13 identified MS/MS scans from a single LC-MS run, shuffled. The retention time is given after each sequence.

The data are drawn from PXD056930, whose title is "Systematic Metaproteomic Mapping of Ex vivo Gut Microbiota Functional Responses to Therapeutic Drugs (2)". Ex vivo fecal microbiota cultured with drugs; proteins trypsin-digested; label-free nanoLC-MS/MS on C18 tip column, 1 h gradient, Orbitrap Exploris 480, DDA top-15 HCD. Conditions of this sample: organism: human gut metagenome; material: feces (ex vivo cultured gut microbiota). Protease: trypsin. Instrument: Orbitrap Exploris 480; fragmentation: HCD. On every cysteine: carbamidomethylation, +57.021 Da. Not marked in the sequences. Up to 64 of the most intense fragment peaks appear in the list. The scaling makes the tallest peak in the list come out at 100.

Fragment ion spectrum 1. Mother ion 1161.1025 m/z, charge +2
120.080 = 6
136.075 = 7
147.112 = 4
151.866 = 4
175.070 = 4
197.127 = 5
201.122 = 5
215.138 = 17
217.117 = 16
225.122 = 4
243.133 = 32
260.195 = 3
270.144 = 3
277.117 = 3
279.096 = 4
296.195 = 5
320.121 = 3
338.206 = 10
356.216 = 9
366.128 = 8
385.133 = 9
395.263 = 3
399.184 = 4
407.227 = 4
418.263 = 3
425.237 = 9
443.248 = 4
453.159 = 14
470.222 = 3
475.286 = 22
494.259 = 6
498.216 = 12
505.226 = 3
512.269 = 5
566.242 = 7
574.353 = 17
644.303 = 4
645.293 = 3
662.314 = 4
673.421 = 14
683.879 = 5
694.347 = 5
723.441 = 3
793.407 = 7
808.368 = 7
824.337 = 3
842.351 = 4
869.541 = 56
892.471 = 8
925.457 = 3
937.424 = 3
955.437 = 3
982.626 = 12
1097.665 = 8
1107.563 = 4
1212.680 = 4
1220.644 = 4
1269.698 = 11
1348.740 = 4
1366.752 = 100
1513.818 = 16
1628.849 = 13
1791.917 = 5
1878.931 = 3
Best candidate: ELLSSYDFPGDDIPVVVGSALK
Confidence in the match: firm, 99%
Annotation:
- y14, 1366.752
- y9, 869.541
- b2, 243.133
- y5, 475.286
- y6, 574.353
- a2, 215.138
- y15, 1513.818
- int(SSYD), 453.159
- y7, 673.421
- y16, 1628.849
- int(PGDDI), 498.216
- y10, 982.626
- y13, 1269.698
- b3-H2O, 338.206
- int(PGDD), 385.133
- b3, 356.216
- b4-H2O, 425.237
- int(SYD), 366.128
- imm Y, 136.075
- b7, 808.368
- imm F, 120.080
- b5-H2O, 512.269
- int(PVV), 296.195
- int(LS), 201.122
- int(PV), 197.127
- y17, 1791.917
- y14++, 683.879
- b4, 443.248
- y14-H2O, 1348.740
- b2-H2O, 225.122
- int(SS), 175.070
- y12, 1212.680
- y1, 147.112
- int(YD), 279.096
- b8, 955.437
- y2, 260.195
- y18, 1878.931
- int(PVVV), 395.263
- b8-H2O, 937.424
- y4, 418.263
Retention time: 55.2 min

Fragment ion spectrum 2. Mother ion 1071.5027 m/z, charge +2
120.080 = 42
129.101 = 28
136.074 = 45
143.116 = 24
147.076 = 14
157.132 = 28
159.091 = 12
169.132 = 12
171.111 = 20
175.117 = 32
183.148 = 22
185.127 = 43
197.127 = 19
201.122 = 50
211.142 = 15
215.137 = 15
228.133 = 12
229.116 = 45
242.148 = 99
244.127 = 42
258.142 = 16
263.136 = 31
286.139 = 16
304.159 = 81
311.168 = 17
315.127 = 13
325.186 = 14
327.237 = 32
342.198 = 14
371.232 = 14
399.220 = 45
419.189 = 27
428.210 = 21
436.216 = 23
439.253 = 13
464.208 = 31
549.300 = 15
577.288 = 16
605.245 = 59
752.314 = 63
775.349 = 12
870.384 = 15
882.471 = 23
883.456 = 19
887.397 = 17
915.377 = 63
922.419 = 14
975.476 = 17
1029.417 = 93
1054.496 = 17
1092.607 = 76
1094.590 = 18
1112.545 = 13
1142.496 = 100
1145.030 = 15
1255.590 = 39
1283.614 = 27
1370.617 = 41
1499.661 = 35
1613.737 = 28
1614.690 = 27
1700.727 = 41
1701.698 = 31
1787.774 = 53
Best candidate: ALGLSSNEDILNYFGEDER
Confidence in the match: firm, 99%
Annotation:
- y9, 1142.496
- b3, 242.148
- y8, 1029.417
- y2, 304.159
- y6, 752.314
- y7, 915.377
- y5, 605.245
- y15, 1787.774
- int(LS), 201.122
- imm Y, 136.074
- int(DI), 229.116
- b2, 185.127
- imm F, 120.080
- y14, 1700.727
- y11, 1370.617
- y10, 1255.590
- y12, 1499.661
- y1, 175.117
- a2, 157.132
- y3, 419.189
- int(LG-CO), 143.116
- int(LG), 171.111
- b9, 887.397
- int(GLS), 258.142
- b9-NH3, 870.384
- int(DIL), 342.198
- int(LN), 228.133
Retention time: 52.3 min

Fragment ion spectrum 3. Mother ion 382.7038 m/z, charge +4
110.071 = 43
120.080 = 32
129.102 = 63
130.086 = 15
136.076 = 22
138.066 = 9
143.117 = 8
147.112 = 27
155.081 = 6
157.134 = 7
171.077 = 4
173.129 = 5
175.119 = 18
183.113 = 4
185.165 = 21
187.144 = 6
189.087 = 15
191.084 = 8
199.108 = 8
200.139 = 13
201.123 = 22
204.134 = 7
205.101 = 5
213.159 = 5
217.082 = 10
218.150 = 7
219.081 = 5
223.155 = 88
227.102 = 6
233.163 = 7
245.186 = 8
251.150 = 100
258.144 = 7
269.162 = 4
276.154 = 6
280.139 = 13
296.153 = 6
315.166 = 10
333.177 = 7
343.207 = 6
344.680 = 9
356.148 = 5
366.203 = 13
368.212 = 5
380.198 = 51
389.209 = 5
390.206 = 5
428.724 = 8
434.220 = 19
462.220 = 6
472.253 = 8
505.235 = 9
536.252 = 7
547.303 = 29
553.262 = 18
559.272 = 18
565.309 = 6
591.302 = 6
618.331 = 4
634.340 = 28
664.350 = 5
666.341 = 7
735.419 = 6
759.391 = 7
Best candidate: KGPNHGPAPIPEEGK
Confidence in the match: firm, 99%
Annotation:
- y1-H2O, 129.102
- b8++, 380.198
- imm H, 110.071
- y1, 147.112
- y5, 559.272
- y1-NH3, 130.086
- y5++, 280.139
- y3-H2O, 315.166
- b7++, 344.680
- b9++, 428.724
- y3, 333.177
- y2, 204.134
- b8, 759.391
- b6, 591.302
- b6++, 296.153
- y4, 462.220
Retention time: 12.6 min

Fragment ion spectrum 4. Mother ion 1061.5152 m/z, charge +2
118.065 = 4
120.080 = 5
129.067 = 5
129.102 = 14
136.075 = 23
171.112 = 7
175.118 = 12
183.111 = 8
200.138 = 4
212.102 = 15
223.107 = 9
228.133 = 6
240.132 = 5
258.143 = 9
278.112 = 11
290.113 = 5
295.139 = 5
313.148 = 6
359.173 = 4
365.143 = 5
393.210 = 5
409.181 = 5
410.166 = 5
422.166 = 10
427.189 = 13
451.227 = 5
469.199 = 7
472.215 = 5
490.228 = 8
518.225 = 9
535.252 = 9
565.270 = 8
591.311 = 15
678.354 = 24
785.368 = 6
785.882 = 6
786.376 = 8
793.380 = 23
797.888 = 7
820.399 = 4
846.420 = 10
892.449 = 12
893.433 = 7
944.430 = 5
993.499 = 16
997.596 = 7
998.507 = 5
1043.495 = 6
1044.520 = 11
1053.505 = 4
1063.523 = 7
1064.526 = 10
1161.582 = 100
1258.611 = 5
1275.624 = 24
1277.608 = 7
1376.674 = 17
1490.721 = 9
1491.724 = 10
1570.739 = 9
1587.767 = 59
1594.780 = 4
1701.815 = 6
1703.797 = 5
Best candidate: IGSYNPNTNPATVDLNFER
Confidence in the match: firm, 99%
Annotation:
- y10, 1161.582
- y14, 1587.767
- y5, 678.354
- y11, 1275.624
- imm Y, 136.075
- y6, 793.380
- y12, 1376.674
- y8, 993.499
- int(NP), 212.102
- int(NPNT), 427.189
- y7, 892.449
- y1, 175.118
- int(YN), 278.112
- y9, 1064.526
- int(GSYN), 422.166
- y13 iso1, 1491.724
- y13, 1490.721
- y14-NH3, 1570.739
- b3, 258.143
- b5-NH3, 518.225
- b5, 535.252
- int(DLNF), 490.228
- y4, 565.270
- y14-NH3++ iso1, 786.376
- b2, 171.112
- int(LN), 228.133
- int(PNT), 313.148
- y14-NH3++, 785.882
- y15, 1701.815
- y3, 451.227
- int(PNT-H2O), 295.139
- int(SYN), 365.143
- imm F, 120.080
- y11-NH3, 1258.611
- b3-H2O, 240.132
- int(LN-CO), 200.138
Retention time: 38.2 min

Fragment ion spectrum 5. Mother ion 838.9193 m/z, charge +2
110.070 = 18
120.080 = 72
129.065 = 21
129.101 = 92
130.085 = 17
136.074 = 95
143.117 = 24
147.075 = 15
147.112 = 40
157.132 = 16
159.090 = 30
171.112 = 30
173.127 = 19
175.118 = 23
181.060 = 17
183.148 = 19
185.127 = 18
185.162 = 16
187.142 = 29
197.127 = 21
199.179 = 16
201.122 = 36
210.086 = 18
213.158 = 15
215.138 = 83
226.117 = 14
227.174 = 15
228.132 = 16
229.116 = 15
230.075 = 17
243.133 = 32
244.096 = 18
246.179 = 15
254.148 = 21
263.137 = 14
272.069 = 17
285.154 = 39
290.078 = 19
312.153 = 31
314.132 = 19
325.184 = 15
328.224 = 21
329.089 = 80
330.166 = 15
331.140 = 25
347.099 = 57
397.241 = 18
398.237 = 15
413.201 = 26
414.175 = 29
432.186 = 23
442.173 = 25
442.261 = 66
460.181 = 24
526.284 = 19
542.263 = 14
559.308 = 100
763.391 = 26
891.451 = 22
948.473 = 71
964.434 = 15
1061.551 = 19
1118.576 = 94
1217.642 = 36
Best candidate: ECGLVGLGGAGFPTDVK
Confidence in the match: firm, 99%
Annotation:
- y5, 559.308
- y12, 1118.576
- y1-H2O, 129.101
- b3-H2O, 329.089
- imm F, 120.080
- y10, 948.473
- b3, 347.099
- y1, 147.112
- int(GLGG), 285.154
- y13, 1217.642
- y7, 763.391
- int(PTDV), 413.201
- b4-H2O, 442.173
- int(CGL), 331.140
- b4, 460.181
- a4, 432.186
- y9, 891.451
- int(PTD), 314.132
- y11, 1061.551
- b2, 290.078
- y1-NH3, 130.085
- b2-H2O, 272.069
- int(GLG), 228.132
- y2, 246.179
Retention time: 41.5 min

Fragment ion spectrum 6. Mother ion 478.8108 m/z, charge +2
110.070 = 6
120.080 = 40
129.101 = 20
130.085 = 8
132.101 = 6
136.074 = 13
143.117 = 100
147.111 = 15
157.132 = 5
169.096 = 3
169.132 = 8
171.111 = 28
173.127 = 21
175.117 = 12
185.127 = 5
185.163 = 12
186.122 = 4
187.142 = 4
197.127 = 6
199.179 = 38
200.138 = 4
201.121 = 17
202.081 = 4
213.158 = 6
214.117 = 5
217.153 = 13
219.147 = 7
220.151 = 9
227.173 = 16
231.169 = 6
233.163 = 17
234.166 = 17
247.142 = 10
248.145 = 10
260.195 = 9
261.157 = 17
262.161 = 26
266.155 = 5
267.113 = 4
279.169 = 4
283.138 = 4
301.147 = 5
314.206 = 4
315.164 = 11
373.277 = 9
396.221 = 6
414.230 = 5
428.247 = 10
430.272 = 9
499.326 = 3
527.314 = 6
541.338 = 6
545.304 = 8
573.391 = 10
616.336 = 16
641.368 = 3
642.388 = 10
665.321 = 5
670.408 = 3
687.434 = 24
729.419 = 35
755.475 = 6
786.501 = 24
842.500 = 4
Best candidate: GIVNSILIK
Confidence in the match: firm, 99%
Annotation:
- a2, 143.117
- b2, 171.111
- y6, 687.434
- y7, 786.501
- y1-H2O, 129.101
- y1, 147.111
- int(NSI), 315.164
- int(NSIL), 428.247
- y5, 573.391
- y2, 260.195
- y3, 373.277
- y1-NH3, 130.085
- int(VNS), 301.147
- int(IVNS), 414.230
- int(VNS-H2O), 283.138
- int(SIL), 314.206
- y6-NH3, 670.408
Retention time: 37.2 min

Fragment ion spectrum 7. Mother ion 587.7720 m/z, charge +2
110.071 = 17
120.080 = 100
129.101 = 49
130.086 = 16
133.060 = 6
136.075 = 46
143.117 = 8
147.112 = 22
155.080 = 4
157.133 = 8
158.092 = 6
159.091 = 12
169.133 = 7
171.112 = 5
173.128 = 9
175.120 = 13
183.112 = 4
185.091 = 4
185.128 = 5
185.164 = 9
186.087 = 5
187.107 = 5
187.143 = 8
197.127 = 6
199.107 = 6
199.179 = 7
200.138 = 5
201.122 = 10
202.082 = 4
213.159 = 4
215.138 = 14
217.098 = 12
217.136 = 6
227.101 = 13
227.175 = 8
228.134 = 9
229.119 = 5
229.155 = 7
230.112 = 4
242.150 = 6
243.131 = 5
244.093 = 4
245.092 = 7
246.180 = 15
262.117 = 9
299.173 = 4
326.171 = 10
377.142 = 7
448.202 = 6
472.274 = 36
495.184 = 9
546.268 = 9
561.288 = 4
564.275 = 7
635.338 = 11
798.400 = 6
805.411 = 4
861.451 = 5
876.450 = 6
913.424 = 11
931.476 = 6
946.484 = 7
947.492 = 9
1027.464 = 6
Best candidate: FNDYYPEVK
Confidence in the match: firm, 99%
Annotation:
- imm F, 120.080
- y1-H2O, 129.101
- imm Y, 136.075
- y4, 472.274
- y1, 147.112
- y1-NH3, 130.086
- y2, 246.180
- int(PE), 227.101
- y5, 635.338
- y7, 913.424
- int(EV-CO), 201.122
- int(PEV), 326.171
- b2, 262.117
- y2-NH3, 229.155
- b3, 377.142
- b2-NH3, 245.092
- y6, 798.400
- y8, 1027.464
- int(PE-CO), 199.107
- int(EV), 229.119
Retention time: 27.1 min

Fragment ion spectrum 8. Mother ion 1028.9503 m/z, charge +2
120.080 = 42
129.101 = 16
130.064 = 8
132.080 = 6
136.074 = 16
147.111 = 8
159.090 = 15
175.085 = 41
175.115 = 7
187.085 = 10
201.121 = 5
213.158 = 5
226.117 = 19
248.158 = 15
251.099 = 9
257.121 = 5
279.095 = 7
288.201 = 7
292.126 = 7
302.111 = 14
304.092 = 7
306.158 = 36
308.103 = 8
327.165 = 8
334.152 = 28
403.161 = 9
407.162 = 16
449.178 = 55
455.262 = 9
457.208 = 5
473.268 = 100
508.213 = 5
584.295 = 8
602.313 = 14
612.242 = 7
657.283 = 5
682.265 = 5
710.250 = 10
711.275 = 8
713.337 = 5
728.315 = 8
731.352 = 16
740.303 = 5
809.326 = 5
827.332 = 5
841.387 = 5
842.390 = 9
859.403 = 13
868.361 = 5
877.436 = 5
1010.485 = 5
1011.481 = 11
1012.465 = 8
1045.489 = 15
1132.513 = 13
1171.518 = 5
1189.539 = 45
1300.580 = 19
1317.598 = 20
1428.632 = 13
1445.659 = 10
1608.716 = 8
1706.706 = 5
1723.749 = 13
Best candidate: FWDYQQGSWQEEPQTK
Confidence in the match: firm, 99%
Annotation:
- y4, 473.268
- b3, 449.178
- y10, 1189.539
- imm F, 120.080
- a2, 306.158
- b2, 334.152
- y11, 1317.598
- int(PQ), 226.117
- y11-NH3, 1300.580
- y1-H2O, 129.101
- y6, 731.352
- imm Y, 136.074
- imm W, 159.090
- y2, 248.158
- y8, 1045.489
- int(WD), 302.111
- y5, 602.313
- y9, 1132.513
- y7, 859.403
- y12-NH3, 1428.632
- y14, 1723.749
- y12, 1445.659
- int(DY-CO), 251.099
- y7-NH3, 842.390
- y4-H2O, 455.262
- y5-H2O, 584.295
- int(PQT), 327.165
- y13, 1608.716
- y1, 147.111
- b4, 612.242
- int(DY), 279.095
- int(YQ), 292.126
- b5, 740.303
- y10-H2O, 1171.518
- y6-H2O, 713.337
- y14-NH3, 1706.706
- int(QQ), 257.121
- b6, 868.361
Retention time: 36.8 min

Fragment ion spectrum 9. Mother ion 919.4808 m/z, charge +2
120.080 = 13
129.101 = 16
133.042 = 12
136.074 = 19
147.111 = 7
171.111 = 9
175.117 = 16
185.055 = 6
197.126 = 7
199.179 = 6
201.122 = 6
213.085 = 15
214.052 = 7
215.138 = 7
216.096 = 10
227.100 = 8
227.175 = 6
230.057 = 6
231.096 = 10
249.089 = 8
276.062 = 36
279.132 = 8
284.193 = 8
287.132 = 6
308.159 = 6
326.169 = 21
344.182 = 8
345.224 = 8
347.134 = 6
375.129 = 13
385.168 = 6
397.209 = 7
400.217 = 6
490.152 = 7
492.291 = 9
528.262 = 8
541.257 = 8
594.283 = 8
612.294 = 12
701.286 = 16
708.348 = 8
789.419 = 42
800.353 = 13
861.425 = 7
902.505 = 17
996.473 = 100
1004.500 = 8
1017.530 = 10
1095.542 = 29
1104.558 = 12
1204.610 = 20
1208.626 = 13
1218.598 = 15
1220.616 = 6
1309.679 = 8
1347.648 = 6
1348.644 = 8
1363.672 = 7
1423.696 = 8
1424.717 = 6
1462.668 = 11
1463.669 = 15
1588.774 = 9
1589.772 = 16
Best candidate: ETIANTLVPVVCGSSYK
Confidence in the match: good, 90%
Annotation:
- y9, 996.473
- y10, 1095.542
- b3-H2O, 326.169
- imm Y, 136.074
- y6, 701.286
- y1-H2O, 129.101
- b2-H2O, 213.085
- y11, 1208.626
- y7, 800.353
- imm C(cam), 133.042
- b6-H2O, 612.294
- b2, 231.096
- b3, 344.182
- y5, 541.257
- y12, 1309.679
- y1, 147.111
- y3, 397.209
- int(TIAN), 400.217
- int(ANT), 287.132
Retention time: 40.7 min

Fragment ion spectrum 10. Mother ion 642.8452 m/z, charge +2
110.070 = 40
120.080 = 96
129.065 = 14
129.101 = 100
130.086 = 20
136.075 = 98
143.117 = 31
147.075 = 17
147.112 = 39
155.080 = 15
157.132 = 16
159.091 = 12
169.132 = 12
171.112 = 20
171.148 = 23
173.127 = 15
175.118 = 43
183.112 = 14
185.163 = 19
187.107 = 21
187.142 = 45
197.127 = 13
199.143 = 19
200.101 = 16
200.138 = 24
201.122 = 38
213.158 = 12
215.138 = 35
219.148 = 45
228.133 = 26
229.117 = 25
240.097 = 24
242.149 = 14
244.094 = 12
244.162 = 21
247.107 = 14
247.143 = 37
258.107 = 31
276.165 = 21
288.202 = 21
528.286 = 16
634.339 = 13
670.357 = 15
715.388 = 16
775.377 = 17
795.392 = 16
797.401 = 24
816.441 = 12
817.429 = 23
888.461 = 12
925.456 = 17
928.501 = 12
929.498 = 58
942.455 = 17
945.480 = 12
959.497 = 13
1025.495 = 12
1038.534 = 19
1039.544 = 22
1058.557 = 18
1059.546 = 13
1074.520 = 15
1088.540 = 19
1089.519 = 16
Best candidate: VFLQYTTTSPK
Confidence in the match: firm, 99%
Annotation:
- y1-H2O, 129.101
- imm Y, 136.075
- imm F, 120.080
- a2, 219.148
- y1, 147.112
- b2, 247.143
- y7, 797.401
- y9 iso1, 1039.544
- y2, 244.162
- y1-NH3, 130.086
- y9, 1038.534
- y8, 925.456
- y6, 634.339
Retention time: 28.8 min

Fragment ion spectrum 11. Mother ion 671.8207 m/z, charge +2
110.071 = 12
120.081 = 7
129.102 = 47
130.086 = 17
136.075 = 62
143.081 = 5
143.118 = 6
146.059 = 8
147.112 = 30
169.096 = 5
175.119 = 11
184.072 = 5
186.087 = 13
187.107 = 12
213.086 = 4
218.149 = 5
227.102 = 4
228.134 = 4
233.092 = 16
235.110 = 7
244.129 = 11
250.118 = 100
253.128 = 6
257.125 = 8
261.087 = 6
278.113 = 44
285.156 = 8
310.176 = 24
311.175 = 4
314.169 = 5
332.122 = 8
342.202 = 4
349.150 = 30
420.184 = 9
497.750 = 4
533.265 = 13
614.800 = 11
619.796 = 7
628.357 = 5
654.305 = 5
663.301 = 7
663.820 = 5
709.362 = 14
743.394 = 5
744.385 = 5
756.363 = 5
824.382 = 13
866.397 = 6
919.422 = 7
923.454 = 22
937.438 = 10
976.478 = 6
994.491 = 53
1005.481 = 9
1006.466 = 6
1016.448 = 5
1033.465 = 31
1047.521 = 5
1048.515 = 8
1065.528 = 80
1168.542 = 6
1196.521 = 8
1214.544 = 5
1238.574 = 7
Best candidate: NYAAVDRGGEYK
Confidence in the match: firm, 99%
Annotation:
- a2, 250.118
- y10, 1065.528
- imm Y, 136.075
- y9, 994.491
- y1-H2O, 129.102
- b2, 278.113
- b10, 1033.465
- y1, 147.112
- b3, 349.150
- y2, 310.176
- y8, 923.454
- y1-NH3, 130.086
- y6, 709.362
- y7, 824.382
- y10++, 533.265
- y11++, 614.800
- b4, 420.184
- b11, 1196.521
- b3-NH3, 332.122
- precursor-NH3++, 663.301
- y9-H2O, 976.478
- b2-NH3, 261.087
- int(AA), 143.081
- y10-H2O, 1047.521
- b10-NH3, 1016.448
- y9++, 497.750
Retention time: 15.2 min

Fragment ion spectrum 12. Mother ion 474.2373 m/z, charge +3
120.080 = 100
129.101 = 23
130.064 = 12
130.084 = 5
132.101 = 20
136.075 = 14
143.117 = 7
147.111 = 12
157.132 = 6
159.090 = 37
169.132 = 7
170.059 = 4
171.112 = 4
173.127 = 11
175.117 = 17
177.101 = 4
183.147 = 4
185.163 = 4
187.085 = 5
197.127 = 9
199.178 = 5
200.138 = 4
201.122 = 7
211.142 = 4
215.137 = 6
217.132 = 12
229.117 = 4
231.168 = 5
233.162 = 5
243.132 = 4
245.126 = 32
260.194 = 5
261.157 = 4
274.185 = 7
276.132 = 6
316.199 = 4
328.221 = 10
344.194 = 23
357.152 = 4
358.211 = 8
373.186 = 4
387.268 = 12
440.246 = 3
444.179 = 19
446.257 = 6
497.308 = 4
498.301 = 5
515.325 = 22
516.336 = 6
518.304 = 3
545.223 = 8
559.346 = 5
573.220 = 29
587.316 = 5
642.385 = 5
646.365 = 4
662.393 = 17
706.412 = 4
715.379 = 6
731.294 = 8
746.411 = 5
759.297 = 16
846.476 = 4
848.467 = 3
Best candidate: RGDDEWFQIVR
Confidence in the match: firm, 99%
Annotation:
- imm F, 120.080
- imm W, 159.090
- b5, 573.220
- y4, 515.325
- b4, 444.179
- y1, 175.117
- y5, 662.393
- b6, 759.297
- y3, 387.268
- a5, 545.223
- y2, 274.185
- int(FQ), 276.132
- y4-NH3, 498.301
- y6, 848.467
Retention time: 40.9 min

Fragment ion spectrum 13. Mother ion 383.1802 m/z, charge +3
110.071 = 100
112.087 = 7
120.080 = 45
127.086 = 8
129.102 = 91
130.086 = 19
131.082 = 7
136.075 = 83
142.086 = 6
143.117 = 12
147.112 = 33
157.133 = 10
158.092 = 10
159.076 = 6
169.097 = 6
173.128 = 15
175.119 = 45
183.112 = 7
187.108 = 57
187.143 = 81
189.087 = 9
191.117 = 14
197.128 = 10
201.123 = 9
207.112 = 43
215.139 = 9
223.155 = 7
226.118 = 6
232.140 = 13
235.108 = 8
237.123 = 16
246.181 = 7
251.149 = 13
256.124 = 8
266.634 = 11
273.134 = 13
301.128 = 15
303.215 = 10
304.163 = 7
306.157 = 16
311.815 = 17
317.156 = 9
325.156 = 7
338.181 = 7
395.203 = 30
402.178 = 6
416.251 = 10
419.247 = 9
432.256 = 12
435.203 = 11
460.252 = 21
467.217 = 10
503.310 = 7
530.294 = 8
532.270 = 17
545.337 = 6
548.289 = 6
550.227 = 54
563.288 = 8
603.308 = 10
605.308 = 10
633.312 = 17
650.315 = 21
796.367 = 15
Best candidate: DVHYTHYGR
Confidence in the match: firm, 99%
Annotation:
- imm H, 110.071
- imm Y, 136.075
- a2, 187.108
- y1, 175.119
- y3, 395.203
- y5, 633.312
- y7+++, 311.815
- y4, 532.270
- y6, 796.367
- y2, 232.140
- y4++, 266.634
- y7++, 467.217
- y1-NH3, 158.092
- y5++, 317.156
- imm R-NH3, 112.087
- int(HYT), 402.178
Retention time: 12.2 min